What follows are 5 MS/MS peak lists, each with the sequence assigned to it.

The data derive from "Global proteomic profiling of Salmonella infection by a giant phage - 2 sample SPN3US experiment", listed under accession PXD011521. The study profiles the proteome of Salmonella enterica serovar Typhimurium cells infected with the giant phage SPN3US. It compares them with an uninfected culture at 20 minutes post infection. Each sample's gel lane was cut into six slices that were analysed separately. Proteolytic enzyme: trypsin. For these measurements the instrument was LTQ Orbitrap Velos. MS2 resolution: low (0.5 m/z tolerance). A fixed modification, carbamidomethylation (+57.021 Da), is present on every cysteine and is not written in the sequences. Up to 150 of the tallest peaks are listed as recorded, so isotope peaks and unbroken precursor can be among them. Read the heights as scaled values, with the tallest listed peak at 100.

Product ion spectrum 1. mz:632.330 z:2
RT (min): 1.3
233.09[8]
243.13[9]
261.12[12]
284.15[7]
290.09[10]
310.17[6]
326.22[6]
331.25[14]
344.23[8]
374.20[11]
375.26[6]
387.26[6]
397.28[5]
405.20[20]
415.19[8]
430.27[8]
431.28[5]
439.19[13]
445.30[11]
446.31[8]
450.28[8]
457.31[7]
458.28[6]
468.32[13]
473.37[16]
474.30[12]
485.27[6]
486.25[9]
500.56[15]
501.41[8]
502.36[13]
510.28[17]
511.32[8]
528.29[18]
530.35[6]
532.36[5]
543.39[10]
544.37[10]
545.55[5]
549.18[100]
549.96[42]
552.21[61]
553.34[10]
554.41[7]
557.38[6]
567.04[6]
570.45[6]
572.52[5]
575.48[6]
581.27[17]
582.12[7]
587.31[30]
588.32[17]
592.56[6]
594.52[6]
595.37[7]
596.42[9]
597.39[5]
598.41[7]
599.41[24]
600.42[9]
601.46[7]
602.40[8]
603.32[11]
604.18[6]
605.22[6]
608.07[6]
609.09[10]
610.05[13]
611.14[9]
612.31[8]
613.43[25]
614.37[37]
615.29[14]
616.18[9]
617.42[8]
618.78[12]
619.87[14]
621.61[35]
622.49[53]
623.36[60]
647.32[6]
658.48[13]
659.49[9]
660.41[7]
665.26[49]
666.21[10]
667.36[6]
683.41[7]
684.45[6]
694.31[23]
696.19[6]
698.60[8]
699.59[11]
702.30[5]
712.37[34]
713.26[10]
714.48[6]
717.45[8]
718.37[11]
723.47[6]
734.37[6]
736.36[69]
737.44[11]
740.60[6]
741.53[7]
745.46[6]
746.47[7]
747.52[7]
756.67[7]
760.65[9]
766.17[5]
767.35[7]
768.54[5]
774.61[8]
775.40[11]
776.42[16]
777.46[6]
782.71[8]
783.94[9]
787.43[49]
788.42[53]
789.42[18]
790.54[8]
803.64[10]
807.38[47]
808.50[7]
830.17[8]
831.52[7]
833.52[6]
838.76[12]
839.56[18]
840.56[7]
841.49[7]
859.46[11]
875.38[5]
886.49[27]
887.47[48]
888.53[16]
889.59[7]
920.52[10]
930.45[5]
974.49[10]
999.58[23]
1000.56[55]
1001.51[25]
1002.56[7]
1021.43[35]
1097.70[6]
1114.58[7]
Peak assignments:
m/z 290.09: y2 +DR
m/z 405.20: y3 +D
m/z 552.21: y4 +F
m/z 665.26: y5 +L
m/z 736.36: y6 +A
m/z 807.38: y7 +A
m/z 920.52: y8 +L
m/z 1021.43: y9 +T
m/z 243.13: b2 +LE
m/z 344.23: b3 +T
m/z 457.31: b4 +L
m/z 528.29: b5 +A
m/z 599.41: b6 +A
m/z 712.37: b7 +L
m/z 859.46: b8 +F
m/z 974.49: b9 +D
m/z 647.32: y5-H2O
m/z 718.37: y6-H2O
m/z 326.22: b3-H2O
m/z 439.19: b4-H2O
m/z 510.28: b5-H2O
m/z 581.27: b6-H2O
m/z 694.31: b7-H2O
m/z 841.49: b8-H2O
m/z 831.52: a8
m/z 623.36: precursor-H2O^2+
m/z 553.34: y4 isotope
m/z 582.12: b6-H2O isotope
m/z 600.42: b6 isotope
m/z 666.21: y5 isotope
m/z 713.26: b7 isotope
m/z 737.44: y6 isotope
m/z 808.50: y7 isotope
Call: LETLAALFDDR (prob. 99%)
Elemental formula: C56H90N14O19; Explained intensity: 31%

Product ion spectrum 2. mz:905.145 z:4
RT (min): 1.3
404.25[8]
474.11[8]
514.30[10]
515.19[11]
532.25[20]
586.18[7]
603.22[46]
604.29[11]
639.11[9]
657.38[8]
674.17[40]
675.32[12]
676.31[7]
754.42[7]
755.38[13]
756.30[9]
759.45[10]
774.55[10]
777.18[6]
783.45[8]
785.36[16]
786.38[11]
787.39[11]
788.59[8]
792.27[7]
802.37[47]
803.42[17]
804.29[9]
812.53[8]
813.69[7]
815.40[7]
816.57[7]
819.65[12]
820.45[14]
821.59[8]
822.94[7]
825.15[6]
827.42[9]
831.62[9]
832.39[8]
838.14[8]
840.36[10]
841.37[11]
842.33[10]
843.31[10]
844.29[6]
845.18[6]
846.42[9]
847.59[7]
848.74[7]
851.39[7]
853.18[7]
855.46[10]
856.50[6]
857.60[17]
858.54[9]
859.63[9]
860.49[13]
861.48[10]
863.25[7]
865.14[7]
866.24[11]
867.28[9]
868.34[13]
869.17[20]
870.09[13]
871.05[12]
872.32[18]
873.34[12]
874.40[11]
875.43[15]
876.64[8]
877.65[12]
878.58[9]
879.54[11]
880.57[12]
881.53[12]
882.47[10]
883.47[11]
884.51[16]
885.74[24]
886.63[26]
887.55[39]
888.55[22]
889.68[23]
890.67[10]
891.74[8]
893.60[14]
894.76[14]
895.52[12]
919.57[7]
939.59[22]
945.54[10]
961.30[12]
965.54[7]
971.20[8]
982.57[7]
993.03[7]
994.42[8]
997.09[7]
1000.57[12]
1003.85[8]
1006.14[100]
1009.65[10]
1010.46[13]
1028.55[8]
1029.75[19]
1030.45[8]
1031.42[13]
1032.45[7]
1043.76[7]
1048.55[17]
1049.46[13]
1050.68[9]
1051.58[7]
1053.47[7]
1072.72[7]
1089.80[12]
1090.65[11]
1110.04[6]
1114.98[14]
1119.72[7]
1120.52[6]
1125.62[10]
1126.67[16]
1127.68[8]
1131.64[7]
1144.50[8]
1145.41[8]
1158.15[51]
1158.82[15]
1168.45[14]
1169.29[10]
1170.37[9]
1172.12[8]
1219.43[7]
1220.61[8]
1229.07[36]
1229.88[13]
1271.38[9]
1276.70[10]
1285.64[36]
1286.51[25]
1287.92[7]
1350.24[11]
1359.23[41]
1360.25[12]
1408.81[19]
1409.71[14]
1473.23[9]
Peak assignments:
m/z 404.25: y3 +QEK
m/z 532.25: y4 +Q
m/z 603.22: y5 +A
m/z 674.17: y6 +A
m/z 802.37: y7 +Q
m/z 1048.55: y9 +FV
m/z 993.03: y16^2+
m/z 474.11: b5
m/z 1144.50: b11
m/z 881.53: b16^2+
m/z 945.54: b17^2+ +Q
m/z 1229.07: b21^2+
m/z 1285.64: b22^2+ +L
m/z 1359.23: b23^2+ +F
m/z 1408.81: b24^2+ +V
m/z 515.19: y4-NH3
m/z 785.36: y7-NH3
m/z 883.47: y8-H2O
m/z 1030.45: y9-H2O
m/z 604.29: y5 isotope
m/z 675.32: y6 isotope
m/z 803.42: y7 isotope
m/z 1049.46: y9 isotope
Call: SGVDDPEMAEIAEECKQECYDLFVQAAQQEK (prob. 99%)
Elemental formula: C151H233N39O58S3; Explained intensity: 23%

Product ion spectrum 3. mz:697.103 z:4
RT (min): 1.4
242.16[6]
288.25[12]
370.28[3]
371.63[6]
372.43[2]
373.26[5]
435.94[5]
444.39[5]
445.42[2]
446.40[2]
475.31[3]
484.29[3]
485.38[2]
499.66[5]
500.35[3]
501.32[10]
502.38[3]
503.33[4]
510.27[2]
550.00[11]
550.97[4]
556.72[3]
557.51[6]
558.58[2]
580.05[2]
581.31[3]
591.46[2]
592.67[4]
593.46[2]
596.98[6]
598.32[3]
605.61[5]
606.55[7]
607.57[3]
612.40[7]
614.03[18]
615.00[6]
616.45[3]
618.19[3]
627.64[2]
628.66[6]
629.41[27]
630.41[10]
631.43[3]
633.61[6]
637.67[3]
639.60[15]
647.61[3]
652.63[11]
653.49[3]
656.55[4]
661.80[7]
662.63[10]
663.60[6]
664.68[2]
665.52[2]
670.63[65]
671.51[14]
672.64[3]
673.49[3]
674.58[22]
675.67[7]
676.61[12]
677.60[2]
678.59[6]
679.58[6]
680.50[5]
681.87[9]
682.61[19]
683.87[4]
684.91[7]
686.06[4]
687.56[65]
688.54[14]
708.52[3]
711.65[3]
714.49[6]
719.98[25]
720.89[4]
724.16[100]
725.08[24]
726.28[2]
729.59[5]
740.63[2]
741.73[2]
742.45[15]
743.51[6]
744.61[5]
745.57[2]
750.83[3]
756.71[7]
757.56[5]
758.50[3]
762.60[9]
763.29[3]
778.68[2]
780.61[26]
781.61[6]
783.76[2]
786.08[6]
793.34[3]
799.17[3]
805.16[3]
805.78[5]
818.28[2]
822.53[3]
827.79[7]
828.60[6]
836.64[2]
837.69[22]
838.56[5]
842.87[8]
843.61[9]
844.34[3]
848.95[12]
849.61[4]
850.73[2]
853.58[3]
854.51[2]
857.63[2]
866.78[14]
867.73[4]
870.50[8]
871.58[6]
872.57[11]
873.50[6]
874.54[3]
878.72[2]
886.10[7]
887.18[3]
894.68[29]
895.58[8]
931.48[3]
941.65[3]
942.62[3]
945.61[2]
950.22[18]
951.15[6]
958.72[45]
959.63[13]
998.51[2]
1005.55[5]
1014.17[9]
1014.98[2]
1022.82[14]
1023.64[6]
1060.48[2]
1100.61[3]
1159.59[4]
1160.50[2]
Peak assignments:
m/z 288.25: y2 +IR
m/z 674.58: y10^2+
m/z 724.16: y11^2+ +V
m/z 780.61: y12^2+ +I
m/z 837.69: y13^2+ +N
m/z 894.68: y14^2+ +N
m/z 958.72: y15^2+ +Q
m/z 639.60: y15^3+
m/z 1022.82: y16^2+ +Q
m/z 762.60: y18^3+ +QL
m/z 848.95: y20^3+ +MQ
m/z 242.16: b2 +LQ
m/z 373.26: b3 +M
m/z 501.32: b4 +Q
m/z 629.41: b5 +Q
m/z 742.45: b6 +L
m/z 870.50: b7 +Q
m/z 998.51: b8 +Q
m/z 614.03: b10^2+ +NN
m/z 670.63: b11^2+ +I
m/z 719.98: b12^2+ or y17^3+
m/z 502.38: b4 isotope
m/z 630.41: b5 isotope
m/z 743.51: b6 isotope
m/z 871.58: b7 isotope
Call: LQMQQLQQNNIVYFDLDKYDIR (prob. 99%)
Elemental formula: C124H193N33O38S; Explained intensity: 43%

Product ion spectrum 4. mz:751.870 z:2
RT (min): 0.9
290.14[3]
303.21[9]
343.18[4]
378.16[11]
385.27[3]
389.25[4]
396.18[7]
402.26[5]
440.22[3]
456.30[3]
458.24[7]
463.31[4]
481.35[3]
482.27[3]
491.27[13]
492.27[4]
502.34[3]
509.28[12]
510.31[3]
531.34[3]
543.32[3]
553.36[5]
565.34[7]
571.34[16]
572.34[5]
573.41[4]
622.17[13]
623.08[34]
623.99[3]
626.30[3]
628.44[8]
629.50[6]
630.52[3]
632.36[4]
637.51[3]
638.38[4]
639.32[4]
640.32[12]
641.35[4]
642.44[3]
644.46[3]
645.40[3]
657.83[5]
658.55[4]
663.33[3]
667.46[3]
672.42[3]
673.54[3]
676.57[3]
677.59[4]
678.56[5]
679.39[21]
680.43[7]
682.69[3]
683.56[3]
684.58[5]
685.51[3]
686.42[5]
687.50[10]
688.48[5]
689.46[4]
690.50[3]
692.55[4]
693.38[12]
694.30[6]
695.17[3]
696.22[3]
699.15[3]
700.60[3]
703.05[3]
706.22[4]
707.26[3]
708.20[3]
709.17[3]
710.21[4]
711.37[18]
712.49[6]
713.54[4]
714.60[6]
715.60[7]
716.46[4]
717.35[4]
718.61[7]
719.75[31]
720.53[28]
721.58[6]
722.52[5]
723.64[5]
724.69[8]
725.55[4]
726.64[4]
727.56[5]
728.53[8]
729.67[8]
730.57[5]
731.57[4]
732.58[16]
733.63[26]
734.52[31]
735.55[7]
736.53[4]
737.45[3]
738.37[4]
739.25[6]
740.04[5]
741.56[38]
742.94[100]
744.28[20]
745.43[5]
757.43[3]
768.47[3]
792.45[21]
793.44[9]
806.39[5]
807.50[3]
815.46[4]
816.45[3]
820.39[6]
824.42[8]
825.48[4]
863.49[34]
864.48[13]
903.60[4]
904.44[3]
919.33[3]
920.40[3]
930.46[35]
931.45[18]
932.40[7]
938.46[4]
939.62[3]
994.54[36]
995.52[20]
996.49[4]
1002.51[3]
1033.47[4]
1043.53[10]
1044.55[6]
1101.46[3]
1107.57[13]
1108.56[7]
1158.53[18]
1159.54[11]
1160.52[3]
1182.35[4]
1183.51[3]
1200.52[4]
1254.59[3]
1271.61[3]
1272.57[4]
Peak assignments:
m/z 303.21: y3 +AGR
m/z 402.26: y4 +V
m/z 565.34: y5 +Y
m/z 679.39: y6 +N
m/z 792.45: y7 +L
m/z 863.49: y8 +A
m/z 994.54: y9 +M
m/z 1107.57: y10 +L
m/z 623.08: y11^2+ +H
m/z 687.50: y12^2+ +E
m/z 396.18: b3 +EEH
m/z 509.28: b4 +L
m/z 640.32: b5 +M
m/z 711.37: b6 +A
m/z 824.42: b7 +L
m/z 938.46: b8 +N
m/z 1101.46: b9 +Y
m/z 1200.52: b10 +V
m/z 1271.61: b11 +A
m/z 385.27: y4-NH3
m/z 378.16: b3-H2O
m/z 491.27: b4-H2O
m/z 693.38: b6-H2O
m/z 806.39: b7-H2O
m/z 1254.59: b11-NH3
m/z 742.94: precursor-H2O^2+
m/z 492.27: b4-H2O isotope
m/z 510.31: b4 isotope
m/z 641.35: b5 isotope
m/z 680.43: y6 isotope
m/z 694.30: b6-H2O isotope
m/z 712.49: b6 isotope
m/z 793.44: y7 isotope
m/z 807.50: b7-H2O isotope
m/z 825.48: b7 isotope
m/z 864.48: y8 isotope
m/z 939.62: b8 isotope
m/z 995.52: y9 isotope
m/z 1108.56: y10 isotope
Call: EEHLMALNYVAGR (prob. 99%)
Elemental formula: C65H103N19O20S; Explained intensity: 41%

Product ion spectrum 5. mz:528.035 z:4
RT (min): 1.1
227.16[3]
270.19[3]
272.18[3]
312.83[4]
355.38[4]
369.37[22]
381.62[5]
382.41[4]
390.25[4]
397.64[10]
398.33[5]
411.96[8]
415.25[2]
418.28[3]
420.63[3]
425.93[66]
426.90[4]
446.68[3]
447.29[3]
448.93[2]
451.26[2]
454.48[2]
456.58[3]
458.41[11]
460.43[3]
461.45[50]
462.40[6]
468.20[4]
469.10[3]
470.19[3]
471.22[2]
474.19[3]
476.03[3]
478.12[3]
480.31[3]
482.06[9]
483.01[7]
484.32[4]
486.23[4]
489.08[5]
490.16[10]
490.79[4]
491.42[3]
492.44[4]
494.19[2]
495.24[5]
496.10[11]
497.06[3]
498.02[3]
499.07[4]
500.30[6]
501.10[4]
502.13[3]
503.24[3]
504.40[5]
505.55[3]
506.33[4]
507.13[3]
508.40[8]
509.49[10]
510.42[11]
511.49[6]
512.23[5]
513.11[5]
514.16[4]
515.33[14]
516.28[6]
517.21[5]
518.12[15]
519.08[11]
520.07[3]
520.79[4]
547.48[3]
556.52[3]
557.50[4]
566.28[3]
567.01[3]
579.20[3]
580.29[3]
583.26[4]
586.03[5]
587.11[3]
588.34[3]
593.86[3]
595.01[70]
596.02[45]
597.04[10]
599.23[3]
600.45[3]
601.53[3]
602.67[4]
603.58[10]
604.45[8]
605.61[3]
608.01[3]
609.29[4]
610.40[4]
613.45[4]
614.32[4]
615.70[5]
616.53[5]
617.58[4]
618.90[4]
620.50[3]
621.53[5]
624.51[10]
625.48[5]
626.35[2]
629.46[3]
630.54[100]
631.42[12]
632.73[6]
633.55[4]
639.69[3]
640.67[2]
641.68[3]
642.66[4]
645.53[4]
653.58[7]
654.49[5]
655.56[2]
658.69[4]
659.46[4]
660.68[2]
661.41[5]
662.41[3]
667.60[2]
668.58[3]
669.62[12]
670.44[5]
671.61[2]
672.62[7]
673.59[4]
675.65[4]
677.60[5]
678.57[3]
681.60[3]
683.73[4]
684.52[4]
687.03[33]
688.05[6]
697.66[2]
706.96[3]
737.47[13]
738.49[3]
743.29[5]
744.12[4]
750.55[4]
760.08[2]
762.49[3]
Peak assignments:
m/z 595.01: y11^2+
m/z 630.54: y12^2+ +A
m/z 687.03: y13^2+ +L
m/z 458.41: y13^3+
m/z 496.10: y14^3+ +L
m/z 624.51: b6
m/z 737.47: b7 +L
m/z 369.37: b7^2+
m/z 425.93: b8^2+ +L
m/z 461.45: b9^2+ +A
m/z 490.16: b10^2+ or y14-H2O^3+
m/z 625.48: b6 isotope
m/z 738.49: b7 isotope
Call: LRPGAELLAGAHVGNFVEMK (prob. 99%)
Elemental formula: C94H153N27O26S; Explained intensity: 39%